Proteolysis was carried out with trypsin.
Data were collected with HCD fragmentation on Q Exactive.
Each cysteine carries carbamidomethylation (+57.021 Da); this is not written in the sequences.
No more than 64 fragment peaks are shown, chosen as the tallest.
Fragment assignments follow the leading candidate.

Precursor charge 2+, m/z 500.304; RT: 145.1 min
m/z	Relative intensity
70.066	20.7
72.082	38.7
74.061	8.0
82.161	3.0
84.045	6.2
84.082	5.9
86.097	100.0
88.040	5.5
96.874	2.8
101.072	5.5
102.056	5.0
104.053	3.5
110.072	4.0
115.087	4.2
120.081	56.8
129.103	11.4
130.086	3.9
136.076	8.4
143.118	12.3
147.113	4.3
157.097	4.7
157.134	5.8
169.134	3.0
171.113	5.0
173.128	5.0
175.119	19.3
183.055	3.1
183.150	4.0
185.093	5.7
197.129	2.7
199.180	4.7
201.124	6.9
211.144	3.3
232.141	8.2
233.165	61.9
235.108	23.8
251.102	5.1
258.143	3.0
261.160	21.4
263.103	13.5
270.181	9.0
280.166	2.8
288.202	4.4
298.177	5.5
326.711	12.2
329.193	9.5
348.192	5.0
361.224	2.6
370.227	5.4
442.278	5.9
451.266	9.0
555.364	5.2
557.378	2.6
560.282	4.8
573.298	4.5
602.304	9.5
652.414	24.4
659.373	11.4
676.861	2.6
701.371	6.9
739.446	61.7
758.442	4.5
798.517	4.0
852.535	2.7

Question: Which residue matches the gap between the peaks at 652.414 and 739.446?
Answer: Taking the difference yields 87.032, in agreement with serine (S), residue mass 87.032.

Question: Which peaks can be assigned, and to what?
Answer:
175.119  y1
329.193  y3
442.278  y4
555.364  y5
652.414  y6
326.711  y6++
739.446  y7
370.227  y7++
852.535  y8
261.160  b2
348.192  b3
361.224  y7-H2O++
233.165  a2
143.118  int IG-CO
157.097  int SP-CO
171.113  int IG
173.128  int IS-CO
183.150  int PL-CO
185.093  int SP
201.124  int IS
211.144  int PL
280.166  int ISP-H2O
298.177  int ISP
70.066  imm(P)
86.097  imm(L/I)
120.081  imm(F)

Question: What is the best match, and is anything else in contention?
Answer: FISPLIGPR
Confidence in the match: 99%
Other contenders: -

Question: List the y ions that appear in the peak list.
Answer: y1, y3, y4, y5, y6, y7 and y8.

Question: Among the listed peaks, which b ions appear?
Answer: b2 and b3.

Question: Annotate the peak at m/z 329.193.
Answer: It is y3 at m/z 329.193: the last 3 residues (GPR), charge 1+.

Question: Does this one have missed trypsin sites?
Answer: No missed cleavages.